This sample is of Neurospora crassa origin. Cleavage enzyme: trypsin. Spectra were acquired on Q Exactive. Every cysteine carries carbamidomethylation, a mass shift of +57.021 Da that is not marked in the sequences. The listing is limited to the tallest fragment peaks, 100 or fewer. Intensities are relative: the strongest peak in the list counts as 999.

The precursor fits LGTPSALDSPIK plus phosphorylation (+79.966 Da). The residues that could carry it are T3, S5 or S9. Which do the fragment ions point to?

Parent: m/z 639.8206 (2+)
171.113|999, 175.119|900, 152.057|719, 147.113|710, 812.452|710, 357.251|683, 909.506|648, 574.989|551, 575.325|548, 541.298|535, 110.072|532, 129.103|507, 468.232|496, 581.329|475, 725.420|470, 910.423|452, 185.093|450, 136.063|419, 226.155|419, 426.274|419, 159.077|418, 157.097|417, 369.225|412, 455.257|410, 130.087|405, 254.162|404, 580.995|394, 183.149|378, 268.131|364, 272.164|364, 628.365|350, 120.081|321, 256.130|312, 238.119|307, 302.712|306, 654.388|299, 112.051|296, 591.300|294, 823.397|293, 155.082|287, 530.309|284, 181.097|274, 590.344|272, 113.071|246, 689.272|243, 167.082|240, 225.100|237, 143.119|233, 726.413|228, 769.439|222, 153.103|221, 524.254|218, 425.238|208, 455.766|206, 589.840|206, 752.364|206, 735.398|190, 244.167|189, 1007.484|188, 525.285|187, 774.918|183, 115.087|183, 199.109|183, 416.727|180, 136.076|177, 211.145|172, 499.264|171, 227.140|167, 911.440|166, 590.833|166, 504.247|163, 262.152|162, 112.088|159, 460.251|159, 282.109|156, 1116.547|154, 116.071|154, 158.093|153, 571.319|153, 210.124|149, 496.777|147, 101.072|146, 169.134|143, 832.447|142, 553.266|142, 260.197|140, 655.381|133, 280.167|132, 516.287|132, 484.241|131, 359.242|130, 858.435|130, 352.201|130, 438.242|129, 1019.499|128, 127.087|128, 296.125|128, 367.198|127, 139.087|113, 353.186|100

The site is S9: LGTPSALDS[Phospho]PIK. A modification at S9 accounts for y4 at 524.254, y6 at 752.364 and y7 at 823.397, whereas one at S5 does not. The modification must be on S9, not on T3, to fit b3 at 272.164, y7 at 823.397 and y8 at 910.423.

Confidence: 0.99
Annotation: 147.113 is y1, 260.197 is y2, 357.251 is y3, 524.254 is y4, 752.364 is y6, 823.397 is y7, 910.423 is y8, 1007.484 is y9, 504.247 is y9^2+, 171.113 is b2, 272.164 is b3, 129.103 is y1-18, 130.087 is y1-17, 426.274 is y4-98, 541.298 is y5-98, 654.388 is y6-98, 725.420 is y7-98, 812.452 is y8-98, 909.506 is y9-98, 455.257 is y9-98^2+, 153.103 is b2-18, 438.242 is b5-18, 143.119 is a2, 244.167 is a3, 590.833 is parent-98^2+, 238.119 is int GTP-18, 256.130 is int GTP, 484.241 is int PSALD